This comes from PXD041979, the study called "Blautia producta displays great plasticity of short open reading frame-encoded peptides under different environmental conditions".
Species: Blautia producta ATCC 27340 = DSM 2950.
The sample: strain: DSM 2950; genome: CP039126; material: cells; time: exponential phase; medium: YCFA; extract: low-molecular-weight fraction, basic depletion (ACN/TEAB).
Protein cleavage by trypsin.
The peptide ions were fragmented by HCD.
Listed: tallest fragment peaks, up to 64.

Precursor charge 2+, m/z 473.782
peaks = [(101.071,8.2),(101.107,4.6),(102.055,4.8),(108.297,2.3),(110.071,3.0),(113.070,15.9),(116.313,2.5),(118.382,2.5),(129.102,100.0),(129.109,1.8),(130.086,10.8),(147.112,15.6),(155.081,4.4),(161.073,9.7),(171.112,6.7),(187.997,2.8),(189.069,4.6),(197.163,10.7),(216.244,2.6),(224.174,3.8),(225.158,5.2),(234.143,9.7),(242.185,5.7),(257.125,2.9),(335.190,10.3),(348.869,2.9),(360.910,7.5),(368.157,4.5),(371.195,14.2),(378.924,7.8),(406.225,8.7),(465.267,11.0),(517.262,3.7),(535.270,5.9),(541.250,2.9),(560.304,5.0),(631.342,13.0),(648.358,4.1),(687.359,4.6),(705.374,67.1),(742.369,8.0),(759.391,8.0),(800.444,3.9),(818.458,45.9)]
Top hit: KLGLEATSK
Certainty: 99%
PTMs: none
Chemical formula: C41H75N11O14
Calculated monoisotopic mass: 945.5495 Da
Bond coverage: 8 of 8
Organism: Blautia producta
Measured neutral mass: 945.549 Da
Identified fragments: 147.112 (y1), 234.143 (y2), 335.190 (y3), 406.225 (y4), 535.270 (y5), 648.358 (y6), 705.374 (y7), 818.458 (y8), 242.185 (b2), 800.444 (b8), 129.102 (y1-18), 130.086 (y1-17), 517.262 (y5-18), 687.359 (y7-18), 224.174 (b2-18), 225.158 (b2-17), 101.107 (a1), 465.267 (parent-17^2), 171.112 (internal LG), 102.055 (E immonium)